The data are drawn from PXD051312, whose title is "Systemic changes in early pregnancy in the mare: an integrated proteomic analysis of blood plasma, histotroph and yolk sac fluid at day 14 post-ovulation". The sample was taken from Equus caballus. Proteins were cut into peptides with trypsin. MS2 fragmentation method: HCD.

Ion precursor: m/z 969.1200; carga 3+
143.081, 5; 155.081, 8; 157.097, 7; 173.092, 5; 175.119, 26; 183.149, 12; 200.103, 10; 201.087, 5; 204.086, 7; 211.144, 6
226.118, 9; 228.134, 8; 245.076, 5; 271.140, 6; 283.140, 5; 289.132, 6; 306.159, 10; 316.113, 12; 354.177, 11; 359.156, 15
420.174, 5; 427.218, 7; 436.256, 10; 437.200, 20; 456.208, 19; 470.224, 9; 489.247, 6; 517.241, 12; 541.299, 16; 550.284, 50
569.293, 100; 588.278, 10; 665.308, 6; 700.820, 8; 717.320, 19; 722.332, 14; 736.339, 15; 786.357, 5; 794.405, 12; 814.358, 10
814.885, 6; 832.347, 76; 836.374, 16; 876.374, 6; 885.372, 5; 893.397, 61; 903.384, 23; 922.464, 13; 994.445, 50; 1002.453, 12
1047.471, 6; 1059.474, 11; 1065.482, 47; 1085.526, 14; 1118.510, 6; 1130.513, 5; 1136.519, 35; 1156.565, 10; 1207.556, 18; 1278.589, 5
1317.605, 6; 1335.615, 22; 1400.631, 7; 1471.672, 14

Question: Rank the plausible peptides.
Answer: VGDSPIPGAGAYAEDAVGAAAATGNGDIMMR, 98%

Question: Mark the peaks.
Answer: y1 +R at 175.119 | y2 +M at 306.159 | y3 +M at 437.200 | y4 +I at 550.284 | y5 +D at 665.308 | y6 +G at 722.332 | y7 +N at 836.374 | y8 +G at 893.397 | y9 +T at 994.445 | y10 +A at 1065.482 | y11 +A at 1136.519 | y12 +A at 1207.556 | y13 +A at 1278.589 | y14 +G at 1335.615 | b2 +VG at 157.097 | b4 +DS at 359.156 | b5 +P at 456.208 | b6 +I at 569.293 | b9 +PGA at 794.405 | b11 +GA at 922.464 | b12 +Y at 1085.526 | b13 +A at 1156.565 | b15 +ED at 1400.631 | b16 +A at 1471.672 | y2-NH3 at 289.132 | y3-NH3 at 420.174 | y8-NH3 at 876.374 | y10-H2O at 1047.471 | y11-H2O at 1118.510 | a6 at 541.299 | internal-AA at 143.081 | internal-PG at 155.081 | internal-AT at 173.092 | internal-PI-CO at 183.149 | internal-AGA at 200.103 | internal-AE at 201.087 | internal-PI at 211.144 | internal-PGA at 226.118 | internal-AVG at 228.134 | internal-ED at 245.076 | internal-GAAA at 271.140 | internal-PGAG at 283.140 | internal-AED at 316.113 | internal-PGAGA at 354.177 | internal-PIPGA at 436.256 | internal-PGAGAY at 517.241

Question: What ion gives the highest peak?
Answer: That peak, m/z 569.293, is b6: the first 6 residues (VGDSPI), charge 1+.

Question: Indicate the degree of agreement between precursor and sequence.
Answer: From the calculated m/z, 969.1200, an error of 0.0 ppm follows.

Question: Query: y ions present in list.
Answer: y1, y2, y3, y4, y5, y6, y7, y8, y9, y10, y11, y12, y13 and y14.

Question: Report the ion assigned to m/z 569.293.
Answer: The ion at m/z 569.293 is b6, corresponding to the first 6 residues (VGDSPI), charge 1+.